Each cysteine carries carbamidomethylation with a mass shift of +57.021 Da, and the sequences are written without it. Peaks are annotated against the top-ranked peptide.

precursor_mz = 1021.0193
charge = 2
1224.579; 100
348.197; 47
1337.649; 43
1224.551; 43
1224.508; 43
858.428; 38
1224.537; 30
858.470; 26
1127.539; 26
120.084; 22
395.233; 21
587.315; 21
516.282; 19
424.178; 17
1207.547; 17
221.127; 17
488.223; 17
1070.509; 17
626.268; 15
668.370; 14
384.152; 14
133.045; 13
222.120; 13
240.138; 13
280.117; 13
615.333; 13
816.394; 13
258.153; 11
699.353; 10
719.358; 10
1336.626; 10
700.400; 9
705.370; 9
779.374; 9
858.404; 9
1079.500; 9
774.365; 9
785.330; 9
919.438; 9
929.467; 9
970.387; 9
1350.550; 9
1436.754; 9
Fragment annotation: 258.15 y2-H2O | 348.20 b3 | 424.18 int PGPDG | 587.32 b6-H2O | 858.43 y8 | 1070.51 y10 | 1127.54 y11 | 1207.55 y12-NH3 | 1224.58 y12 | 1337.65 b14-NH3 | 1436.75 y14
Candidate: SFLVASVLPGPDGNINSPTR, fairly high, 90%
Modifications: none; Monoisotopic mass: 2040.0640 Da; Error: -19.6 ppm; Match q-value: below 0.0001; From protein: Pogo transposable element with ZNF domain (POGZ, Q7Z3K3); Observed mass: 2040.024 Da

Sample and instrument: Origin (species): Homo sapiens. Experimental condition: strain: induced pluripotent stem cell line 606A1, passage 46; material: cell lysate. Digestion protease: trypsin. The peptides were measured on TripleTOF 5600.